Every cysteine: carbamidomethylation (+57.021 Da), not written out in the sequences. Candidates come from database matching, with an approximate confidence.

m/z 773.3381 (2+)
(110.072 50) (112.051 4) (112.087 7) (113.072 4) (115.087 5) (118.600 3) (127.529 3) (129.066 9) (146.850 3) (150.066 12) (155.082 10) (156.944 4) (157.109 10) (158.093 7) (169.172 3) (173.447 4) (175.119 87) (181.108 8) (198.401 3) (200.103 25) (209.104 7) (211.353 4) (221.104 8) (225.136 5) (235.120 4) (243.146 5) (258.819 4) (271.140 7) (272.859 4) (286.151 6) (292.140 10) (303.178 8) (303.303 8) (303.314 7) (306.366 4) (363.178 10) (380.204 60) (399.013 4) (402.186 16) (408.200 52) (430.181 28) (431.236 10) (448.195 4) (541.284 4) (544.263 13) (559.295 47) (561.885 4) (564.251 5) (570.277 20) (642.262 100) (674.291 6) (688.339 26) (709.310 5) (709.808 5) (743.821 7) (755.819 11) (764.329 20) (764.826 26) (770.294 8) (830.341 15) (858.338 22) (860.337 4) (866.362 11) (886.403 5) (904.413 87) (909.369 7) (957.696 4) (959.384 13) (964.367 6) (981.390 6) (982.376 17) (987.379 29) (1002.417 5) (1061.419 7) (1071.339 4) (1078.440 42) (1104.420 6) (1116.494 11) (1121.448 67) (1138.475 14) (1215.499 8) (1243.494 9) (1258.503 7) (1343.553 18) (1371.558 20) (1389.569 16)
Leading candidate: GAAAHPDSEEQQQR + a sodium ion in place of a proton (+21.982 Da) (site open)
Confidence: probable, 90%
Protein: Talin-1 (Tln1, P26039)
Precursor neutral mass: 1544.662 Da
Matched peaks: 110.072 -> imm H, 112.087 -> imm R-NH3, 129.066 -> b2, 157.109 -> y1-H2O, 158.093 -> y1-NH3, 175.119 -> y1, 181.108 -> int. AH-CO, 200.103 -> b3, 209.104 -> int. AH, 235.120 -> int. HP, 243.146 -> a4, 271.140 -> b4, 286.151 -> y2-NH3, 303.178 -> y2, 380.204 -> a5, 408.200 -> b5, 431.236 -> y3, 541.284 -> y4-H2O, 559.295 -> y4, 642.262 -> b7, 688.339 -> y5, 709.310 -> y12 2+, 709.808 -> y12 2+ M+1, 764.329 -> precursor-H2O 2+, 764.826 -> precursor-NH3 2+, 830.341 -> a9, 858.338 -> b9, 886.403 -> y7-H2O, 904.413 -> y7, 959.384 -> a10, 987.379 -> b10, 1121.448 -> y9-NH3, 1138.475 -> y9, 1215.499 -> a12, 1243.494 -> b12, 1258.503 -> y10-NH3, 1343.553 -> a13, 1371.558 -> b13

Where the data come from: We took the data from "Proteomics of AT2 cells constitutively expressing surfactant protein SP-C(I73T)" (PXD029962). Sample organism: Mus musculus. Sample details: strain: C57BL/6J; material: isolated lung alveolar type 2 cells; genotype: Sftpc I73T knock-in (I73T/CreERT). Protease used: trypsin. How were the spectra acquired? On Q Exactive HF, using HCD.